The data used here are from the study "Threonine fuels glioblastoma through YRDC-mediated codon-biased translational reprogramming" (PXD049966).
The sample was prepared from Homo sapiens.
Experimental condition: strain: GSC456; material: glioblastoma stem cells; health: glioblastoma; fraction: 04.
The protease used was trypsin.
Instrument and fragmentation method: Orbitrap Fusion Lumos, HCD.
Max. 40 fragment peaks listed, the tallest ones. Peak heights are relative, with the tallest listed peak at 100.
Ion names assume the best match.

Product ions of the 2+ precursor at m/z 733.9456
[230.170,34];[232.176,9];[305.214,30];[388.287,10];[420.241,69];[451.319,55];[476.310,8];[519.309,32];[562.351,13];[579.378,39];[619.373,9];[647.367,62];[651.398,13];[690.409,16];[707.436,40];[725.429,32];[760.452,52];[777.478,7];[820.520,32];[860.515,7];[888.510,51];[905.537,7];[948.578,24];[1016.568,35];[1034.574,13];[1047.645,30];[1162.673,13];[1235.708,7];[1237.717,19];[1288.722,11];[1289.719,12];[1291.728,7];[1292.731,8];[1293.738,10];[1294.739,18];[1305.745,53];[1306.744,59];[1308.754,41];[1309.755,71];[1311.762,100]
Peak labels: 420.24 b1, 647.37 b3, 451.32 y1, 760.45 b4, 888.51 b5, 707.44 y3, 579.38 y2, 1016.57 b6, 725.43 precursor-NH3(2+), 820.52 y4, 519.31 b2, 1047.65 y6, 305.21 intact tag, 948.58 y5, 690.41 y3-NH3, 562.35 y2-NH3, 619.37 a3, 860.52 a5
Proposed sequence: [TMTpro]-DVQLQQK[TMTpro] - 0.99
Modified residues: a TMTpro tag on the N-terminus and a TMTpro tag on K7
Backbone bonds with an ion: 6 of 6
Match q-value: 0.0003
Protein match: Golgin subfamily B member 1 (GOLGB1, Q14789)
Organism: Homo sapiens
Precursor neutral mass: 1465.877 Da
Stretches of unproven order: none